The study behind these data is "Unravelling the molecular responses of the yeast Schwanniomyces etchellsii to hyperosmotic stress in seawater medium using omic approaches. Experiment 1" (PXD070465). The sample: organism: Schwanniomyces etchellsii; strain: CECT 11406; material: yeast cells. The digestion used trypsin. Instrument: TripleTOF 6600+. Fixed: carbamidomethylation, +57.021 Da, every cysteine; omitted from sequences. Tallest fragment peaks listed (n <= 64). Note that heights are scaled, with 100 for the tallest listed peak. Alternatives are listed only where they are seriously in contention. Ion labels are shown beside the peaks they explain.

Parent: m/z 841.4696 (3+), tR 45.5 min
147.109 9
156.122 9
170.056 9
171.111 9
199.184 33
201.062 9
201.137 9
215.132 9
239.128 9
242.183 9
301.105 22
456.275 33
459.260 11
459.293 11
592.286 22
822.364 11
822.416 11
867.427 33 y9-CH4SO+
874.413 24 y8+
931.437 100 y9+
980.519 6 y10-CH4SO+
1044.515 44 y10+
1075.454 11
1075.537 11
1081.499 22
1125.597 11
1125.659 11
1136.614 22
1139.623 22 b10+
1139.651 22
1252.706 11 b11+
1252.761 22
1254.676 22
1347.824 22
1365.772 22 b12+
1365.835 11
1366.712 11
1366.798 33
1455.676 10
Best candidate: LIDNLLDKVDLLIIGGGM[+15.9949]AFTFK
Assignment confidence: very likely
Elemental formula: C117H192N26O33S
Precursor mass error: +0.2 ppm
Intensity explained: 35%
Observed mass: 2521.387 Da